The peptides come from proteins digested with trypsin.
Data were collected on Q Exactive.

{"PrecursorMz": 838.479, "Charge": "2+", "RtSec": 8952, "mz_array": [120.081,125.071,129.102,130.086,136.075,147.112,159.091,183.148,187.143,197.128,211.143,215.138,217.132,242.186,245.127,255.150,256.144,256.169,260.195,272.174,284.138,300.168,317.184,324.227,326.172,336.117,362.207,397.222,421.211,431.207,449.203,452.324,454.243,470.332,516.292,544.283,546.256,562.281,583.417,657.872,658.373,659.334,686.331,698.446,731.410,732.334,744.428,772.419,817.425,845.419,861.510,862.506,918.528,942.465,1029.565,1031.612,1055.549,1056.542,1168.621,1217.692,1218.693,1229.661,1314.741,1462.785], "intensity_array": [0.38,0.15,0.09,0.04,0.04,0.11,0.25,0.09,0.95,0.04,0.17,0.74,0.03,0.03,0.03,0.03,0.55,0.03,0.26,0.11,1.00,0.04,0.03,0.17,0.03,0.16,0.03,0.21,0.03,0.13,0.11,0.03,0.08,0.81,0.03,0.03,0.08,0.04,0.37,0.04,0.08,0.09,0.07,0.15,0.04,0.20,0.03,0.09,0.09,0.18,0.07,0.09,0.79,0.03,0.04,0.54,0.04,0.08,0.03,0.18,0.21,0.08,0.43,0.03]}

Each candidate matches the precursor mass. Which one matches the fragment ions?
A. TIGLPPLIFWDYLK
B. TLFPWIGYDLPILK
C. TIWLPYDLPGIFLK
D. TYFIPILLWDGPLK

The answer is B.

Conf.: 0.99
Annotation:
147.11 y1+
260.20 y2+
470.33 y4+
583.42 y5+
698.45 y6+
861.51 y7+
918.53 y8+
1031.61 y9+
1217.69 y10+
1314.74 y11+
657.87 y11++
731.41 y12++
215.14 b2+
362.21 b3+
129.10 y1-H2O+
130.09 y1-NH3+
242.19 y2-H2O+
452.32 y4-H2O+
197.13 b2-H2O+
187.14 a2+
183.15 internal LP-CO
211.14 internal LP
217.13 internal FP-CO
245.13 internal FP
256.14 internal PW-CO
272.17 internal WI-CO
284.14 internal PW
300.17 internal WI
324.23 internal LPI
326.17 internal DLP
336.12 internal GYD
397.22 internal PWI
431.21 internal FPW
449.20 internal IGYD
454.24 internal PWIG
732.33 internal PWIGYD
120.08 immonium F
136.08 immonium Y
159.09 immonium W
1218.69 y10+ 13C